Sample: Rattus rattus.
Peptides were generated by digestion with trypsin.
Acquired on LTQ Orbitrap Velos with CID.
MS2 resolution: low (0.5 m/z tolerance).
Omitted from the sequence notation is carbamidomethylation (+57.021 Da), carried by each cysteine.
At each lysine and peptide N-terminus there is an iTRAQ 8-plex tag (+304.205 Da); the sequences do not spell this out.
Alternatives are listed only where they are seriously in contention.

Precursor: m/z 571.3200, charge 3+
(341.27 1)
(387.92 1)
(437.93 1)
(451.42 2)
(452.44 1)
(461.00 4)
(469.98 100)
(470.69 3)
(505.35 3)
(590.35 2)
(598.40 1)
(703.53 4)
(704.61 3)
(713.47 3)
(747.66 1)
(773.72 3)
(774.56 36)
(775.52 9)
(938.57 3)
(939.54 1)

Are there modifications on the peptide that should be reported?
Yes - oxidation on M9.

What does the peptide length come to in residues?
Peptide length = 10 residues.

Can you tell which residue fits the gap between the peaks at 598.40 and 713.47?
A gap of 115.07 fits aspartate (D), residue mass 115.03.

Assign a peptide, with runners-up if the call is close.
1. IGDLAPQDM(ox)K (0.99)

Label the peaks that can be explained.
mz,ion
451.42,y1
461.00,y5-H2O 2+
469.98,y5 2+
505.35,y6 2+
590.35,b3
598.40,y2
703.53,b4
713.47,y3
774.56,b5
775.52,b5 iso1
938.57,y5
939.54,y5 iso1

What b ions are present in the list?
b3, b4 and b5.